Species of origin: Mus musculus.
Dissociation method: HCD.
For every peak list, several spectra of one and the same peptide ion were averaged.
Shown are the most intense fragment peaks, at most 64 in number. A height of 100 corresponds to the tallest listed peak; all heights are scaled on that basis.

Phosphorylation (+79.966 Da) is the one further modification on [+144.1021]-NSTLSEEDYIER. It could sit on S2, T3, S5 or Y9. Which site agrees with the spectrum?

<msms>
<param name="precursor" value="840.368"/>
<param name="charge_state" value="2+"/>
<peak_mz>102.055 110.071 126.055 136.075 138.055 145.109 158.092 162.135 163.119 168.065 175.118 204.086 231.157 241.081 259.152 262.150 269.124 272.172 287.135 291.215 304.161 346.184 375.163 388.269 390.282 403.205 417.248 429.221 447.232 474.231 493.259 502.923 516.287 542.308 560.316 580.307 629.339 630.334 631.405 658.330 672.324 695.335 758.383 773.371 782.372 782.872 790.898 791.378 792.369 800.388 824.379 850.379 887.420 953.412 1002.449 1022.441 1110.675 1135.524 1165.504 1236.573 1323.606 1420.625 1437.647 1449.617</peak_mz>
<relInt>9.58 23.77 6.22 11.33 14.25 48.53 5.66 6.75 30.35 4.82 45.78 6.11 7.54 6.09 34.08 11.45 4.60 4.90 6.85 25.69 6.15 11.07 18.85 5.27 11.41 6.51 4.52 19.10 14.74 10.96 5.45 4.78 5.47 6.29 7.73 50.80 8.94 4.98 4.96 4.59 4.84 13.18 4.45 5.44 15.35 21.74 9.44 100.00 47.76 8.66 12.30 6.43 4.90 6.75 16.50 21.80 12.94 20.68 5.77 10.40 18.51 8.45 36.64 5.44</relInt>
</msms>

Position of the modification: S5. Written out: [+144.1021]-NSTLS[+79.9663]EEDYIER. S5 fits b3 at 447.232 and b4 at 560.316; the alternative, T3, fails to. Putting the modification on S5 matches b2 at 346.184, b3 at 447.232 and b4 at 560.316; putting it on S2 does not. Checked against y4 at 580.307, y5 at 695.335 and y6 at 824.379: S5 fits, no fit for Y9.

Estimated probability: 0.99
What each peak is: 102.055: Imm-E, 136.075: Imm-Y, 145.109: tag ion, 158.092: y1-NH3, 175.118: y1, 231.157: a1, 259.152: b1, 287.135: y2-NH3, 304.161: y2, 346.184: b2, 417.248: y3, 429.221: b3-H2O, 447.232: b3, 542.308: b4-H2O, 560.316: b4, 580.307: y4, 629.339: b5-H3PO4, 630.334: b5-H3PO4 isotope, 695.335: y5, 758.383: b6-H3PO4, 791.378: prec-H3PO4²⁺, 824.379: y6, 887.420: b7-H3PO4, 953.412: y7, 1002.449: b8-H3PO4, 1022.441: y8-H3PO4, 1135.524: y9-H3PO4, 1165.504: b9-H3PO4, 1236.573: y10-H3PO4, 1323.606: y11-H3PO4